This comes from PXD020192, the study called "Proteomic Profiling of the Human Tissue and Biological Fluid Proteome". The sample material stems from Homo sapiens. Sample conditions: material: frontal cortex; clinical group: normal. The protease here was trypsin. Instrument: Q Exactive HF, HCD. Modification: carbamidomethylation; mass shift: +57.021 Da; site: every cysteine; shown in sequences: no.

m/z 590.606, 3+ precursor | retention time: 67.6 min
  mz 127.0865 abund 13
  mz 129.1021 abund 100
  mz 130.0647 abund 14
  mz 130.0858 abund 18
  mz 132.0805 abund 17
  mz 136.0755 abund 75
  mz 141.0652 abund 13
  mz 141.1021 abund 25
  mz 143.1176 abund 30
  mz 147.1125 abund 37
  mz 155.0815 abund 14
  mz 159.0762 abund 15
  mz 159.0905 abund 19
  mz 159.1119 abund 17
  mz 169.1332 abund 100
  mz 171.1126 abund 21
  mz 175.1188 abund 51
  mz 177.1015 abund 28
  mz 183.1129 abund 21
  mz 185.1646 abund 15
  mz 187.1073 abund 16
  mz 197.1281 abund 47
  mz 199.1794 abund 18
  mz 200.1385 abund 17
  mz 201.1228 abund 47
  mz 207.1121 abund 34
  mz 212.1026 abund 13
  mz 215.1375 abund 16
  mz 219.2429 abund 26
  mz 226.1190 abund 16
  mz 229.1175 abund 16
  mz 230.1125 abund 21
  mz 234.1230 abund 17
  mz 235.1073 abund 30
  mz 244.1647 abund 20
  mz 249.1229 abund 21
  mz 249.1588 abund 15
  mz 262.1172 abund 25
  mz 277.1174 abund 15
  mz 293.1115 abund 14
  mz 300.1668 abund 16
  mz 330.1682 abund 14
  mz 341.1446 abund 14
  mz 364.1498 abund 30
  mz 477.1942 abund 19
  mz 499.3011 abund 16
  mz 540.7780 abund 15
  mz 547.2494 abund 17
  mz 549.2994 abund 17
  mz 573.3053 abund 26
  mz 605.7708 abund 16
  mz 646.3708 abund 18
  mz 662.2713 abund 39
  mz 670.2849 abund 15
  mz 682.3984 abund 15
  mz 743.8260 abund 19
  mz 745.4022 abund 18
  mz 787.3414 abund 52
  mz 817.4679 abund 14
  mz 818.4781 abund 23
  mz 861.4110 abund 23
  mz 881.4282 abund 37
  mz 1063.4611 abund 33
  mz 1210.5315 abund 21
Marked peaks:
175.12  y1 +R
547.25  y4 +ENE
662.27  y5 +D
861.41  y7 +AK
1063.46  y9 +SD
1210.53  y10 +F
605.77  y10^2+
670.28  y11^2+ +E
743.83  y12^2+ +F
787.34  y13^2+ +S
197.13  b2 +PV
169.13  a2
364.15  SFE internal
Possible identities:
  PVSFEFSDAKDENER, probability 0.99
Molecular formula: C76H112N20O29 | Calculated mass: 1768.7904 Da | Explained intensity: 29% | Backbone bonds with an ion: 9 of 14 | Protein's organism: Homo sapiens | Precursor neutral mass: 1768.796 Da | Stretches of unproven order: P1-V2, S7-D8, A9-K10, E12-E14